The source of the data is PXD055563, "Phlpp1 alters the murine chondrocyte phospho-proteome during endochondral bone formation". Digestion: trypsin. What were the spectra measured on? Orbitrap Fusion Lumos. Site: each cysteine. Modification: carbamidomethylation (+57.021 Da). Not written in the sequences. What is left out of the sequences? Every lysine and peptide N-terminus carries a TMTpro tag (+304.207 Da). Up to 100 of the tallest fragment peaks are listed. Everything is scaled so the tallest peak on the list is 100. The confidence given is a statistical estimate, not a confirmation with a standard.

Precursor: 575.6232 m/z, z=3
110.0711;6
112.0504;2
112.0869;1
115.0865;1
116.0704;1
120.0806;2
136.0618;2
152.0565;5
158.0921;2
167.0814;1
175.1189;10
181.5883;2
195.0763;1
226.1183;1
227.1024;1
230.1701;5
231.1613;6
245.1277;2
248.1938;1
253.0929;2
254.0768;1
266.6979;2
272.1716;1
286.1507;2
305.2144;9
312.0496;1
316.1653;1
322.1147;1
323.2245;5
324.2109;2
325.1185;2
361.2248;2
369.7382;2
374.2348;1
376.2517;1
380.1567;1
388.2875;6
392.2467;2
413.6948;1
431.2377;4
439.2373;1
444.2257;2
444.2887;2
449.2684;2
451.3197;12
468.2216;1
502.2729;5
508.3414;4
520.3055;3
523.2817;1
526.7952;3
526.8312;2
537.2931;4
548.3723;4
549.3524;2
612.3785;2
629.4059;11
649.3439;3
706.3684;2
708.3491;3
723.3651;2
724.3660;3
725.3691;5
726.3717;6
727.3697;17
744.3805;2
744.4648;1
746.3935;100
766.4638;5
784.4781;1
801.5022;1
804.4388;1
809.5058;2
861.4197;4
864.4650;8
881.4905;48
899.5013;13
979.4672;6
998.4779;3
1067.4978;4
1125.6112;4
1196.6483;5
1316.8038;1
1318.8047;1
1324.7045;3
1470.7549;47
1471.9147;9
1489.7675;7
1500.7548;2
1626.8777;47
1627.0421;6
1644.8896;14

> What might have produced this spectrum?
RVS[Phospho]HDPFAQQR 0.99

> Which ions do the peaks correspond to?
110.07 Imm-H; 112.09 Imm-R-NH3; 120.08 Imm-F; 158.09 y1-NH3; 175.12 y1; 231.16 b1++; 245.13 PF internal; 253.09 HD internal; 286.15 y2-NH3; 305.21 whole tag; 316.17 PFA internal; 431.24 y3; 444.23 PFAQ internal; 502.27 y4; 629.41 b3-H3PO4; 649.34 y5; 746.39 y6; 766.46 b4-H3PO4; 861.42 y7; 881.49 b5-H3PO4; 979.47 b5; 998.48 y8; 1067.50 y9-H3PO4; 1125.61 b7-H3PO4; 1196.65 b8-H3PO4; 1324.70 b9-H3PO4

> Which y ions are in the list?
y1, y3, y4, y5, y6, y7 and y8.

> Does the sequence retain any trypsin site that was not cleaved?
The number of missed sites is 1: after R1.

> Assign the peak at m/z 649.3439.
m/z: 649.3439 | Ion: y5 | Description: the last 5 residues (FAQQR), charge 1+